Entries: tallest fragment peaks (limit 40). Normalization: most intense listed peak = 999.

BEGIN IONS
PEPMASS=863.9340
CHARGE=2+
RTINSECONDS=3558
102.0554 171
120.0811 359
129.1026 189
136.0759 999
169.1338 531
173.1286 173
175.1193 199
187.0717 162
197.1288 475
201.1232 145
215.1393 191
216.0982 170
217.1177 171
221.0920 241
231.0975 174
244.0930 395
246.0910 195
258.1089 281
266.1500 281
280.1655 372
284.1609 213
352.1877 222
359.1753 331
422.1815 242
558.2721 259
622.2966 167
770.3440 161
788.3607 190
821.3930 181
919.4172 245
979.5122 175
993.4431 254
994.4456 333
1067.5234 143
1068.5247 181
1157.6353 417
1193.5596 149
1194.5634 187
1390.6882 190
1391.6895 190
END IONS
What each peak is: 352.1877 = y3 | 244.0930 = b2 | 919.4172 = b8 | 558.2721 = b10-H2O(2+) | 216.0982 = a2 | 102.0554 = imm. E | 120.0811 = imm. F | 136.0759 = imm. Y
Hits:
1) NEADKFDVLTELYGL, very weak

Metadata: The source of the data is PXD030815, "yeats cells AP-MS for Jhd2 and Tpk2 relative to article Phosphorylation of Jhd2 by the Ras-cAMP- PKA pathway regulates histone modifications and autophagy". Derived from Saccharomyces cerevisiae. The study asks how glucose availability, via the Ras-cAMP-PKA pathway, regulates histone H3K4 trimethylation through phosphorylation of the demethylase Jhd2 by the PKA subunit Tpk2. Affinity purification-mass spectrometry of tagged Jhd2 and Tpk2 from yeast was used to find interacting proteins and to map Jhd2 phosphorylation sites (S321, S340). The sample: material: affinity-purified protein complexes from cell lysate; medium: YPD rich medium; time: grown to OD600 1.0; extract: anti-FLAG or IgG bead affinity purification, on-bead trypsin digest. Proteolytic enzyme: trypsin. Acquired on Q Exactive HF with HCD.